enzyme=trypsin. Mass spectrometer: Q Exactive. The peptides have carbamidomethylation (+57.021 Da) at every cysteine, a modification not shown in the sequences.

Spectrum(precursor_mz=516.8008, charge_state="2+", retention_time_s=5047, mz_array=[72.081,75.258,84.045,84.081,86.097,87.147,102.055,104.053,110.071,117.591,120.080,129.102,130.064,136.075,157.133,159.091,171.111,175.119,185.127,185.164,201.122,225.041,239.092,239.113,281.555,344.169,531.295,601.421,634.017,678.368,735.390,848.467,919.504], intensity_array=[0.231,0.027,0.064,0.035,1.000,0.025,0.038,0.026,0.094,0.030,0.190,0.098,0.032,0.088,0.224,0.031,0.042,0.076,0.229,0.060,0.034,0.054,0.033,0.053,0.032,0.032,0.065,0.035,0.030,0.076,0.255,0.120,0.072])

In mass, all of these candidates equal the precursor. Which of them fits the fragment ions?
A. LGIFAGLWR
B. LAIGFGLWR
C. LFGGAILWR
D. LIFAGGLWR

Pick B, LAIGFGLWR. Matched b and y ions: 4 for A, 7 for B, 2 for C and 3 for D.

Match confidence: 0.99
Peak identities: y1 at 175.119 | y4 at 531.295 | y5 at 678.368 | y6 at 735.390 | y7 at 848.467 | y8 at 919.504 | b2 at 185.127 | y2-NH3 at 344.169 | a2 at 157.133 | internal-IG at 171.111 | L/I immonium at 86.097 | F immonium at 120.080 | W immonium at 159.091